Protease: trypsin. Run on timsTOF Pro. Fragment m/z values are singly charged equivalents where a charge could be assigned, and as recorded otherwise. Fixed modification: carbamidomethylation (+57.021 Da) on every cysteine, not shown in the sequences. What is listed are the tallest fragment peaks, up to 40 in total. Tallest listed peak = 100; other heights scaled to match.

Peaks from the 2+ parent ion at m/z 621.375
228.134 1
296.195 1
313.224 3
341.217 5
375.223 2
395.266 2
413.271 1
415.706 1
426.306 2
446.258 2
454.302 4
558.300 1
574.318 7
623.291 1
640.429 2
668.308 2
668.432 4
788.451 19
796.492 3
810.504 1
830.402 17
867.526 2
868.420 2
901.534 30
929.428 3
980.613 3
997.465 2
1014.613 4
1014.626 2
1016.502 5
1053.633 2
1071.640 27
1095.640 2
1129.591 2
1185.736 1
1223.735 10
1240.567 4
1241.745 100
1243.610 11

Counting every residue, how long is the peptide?
11 amino acid residues.

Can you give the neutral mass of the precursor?
(m/z − 1.00728) × 2 = 1240.735 Da.

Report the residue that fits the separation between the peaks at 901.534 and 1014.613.
Delta = 113.079; match: leucine or isoleucine (L/I) (residue mass 113.084).

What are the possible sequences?
- GIGILK(+86.04)QAIDK	fairly confident

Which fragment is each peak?
1241.745: precursor, 901.534: y(7), 1071.640: y(9), 788.451: y(6), 574.318: y(5), 341.217: b(4), 668.432: b(6), 454.302: b(5), 1014.613: y(8), 313.224: a(4), 980.613: b(9), 796.492: b(7), 426.306: a(5), 867.526: b(8), 1095.640: b(10), 446.258: y(4), 375.223: y(3), 1053.633: y(9)-H2O, 228.134: b(3)

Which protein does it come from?
COP9 signalosome complex subunit 3 (Cops3, O88543), residues 120 to 130 (not unique: other genes encoding it, 1).